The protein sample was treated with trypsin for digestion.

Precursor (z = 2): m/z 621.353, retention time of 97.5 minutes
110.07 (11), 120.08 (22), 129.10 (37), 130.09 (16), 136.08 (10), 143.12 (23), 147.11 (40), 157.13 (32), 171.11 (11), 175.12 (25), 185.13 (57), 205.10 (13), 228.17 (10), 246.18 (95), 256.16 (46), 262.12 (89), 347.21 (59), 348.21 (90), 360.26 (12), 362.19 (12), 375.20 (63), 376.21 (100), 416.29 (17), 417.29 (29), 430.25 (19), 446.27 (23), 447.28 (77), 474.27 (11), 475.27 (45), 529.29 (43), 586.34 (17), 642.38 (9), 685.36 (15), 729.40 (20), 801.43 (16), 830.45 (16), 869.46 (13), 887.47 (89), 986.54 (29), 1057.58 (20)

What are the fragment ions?
y(1) +R 175.12, y(4) +PAW 529.29, y(5) +I 642.38, y(6) +S 729.40, y(7) +T 830.45, y(8) +G 887.47, y(9) +V 986.54, y(10) +A 1057.58, b(2) +AL 185.13, b(3) +A 256.16, y(8)-H2O 869.46, a(2) 157.13, a(3) 228.17

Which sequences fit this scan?
  ALAVGTSIPAWR 0.99

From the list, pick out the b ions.
b2 and b3.

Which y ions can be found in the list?
y1, y4, y5, y6, y7, y8, y9 and y10.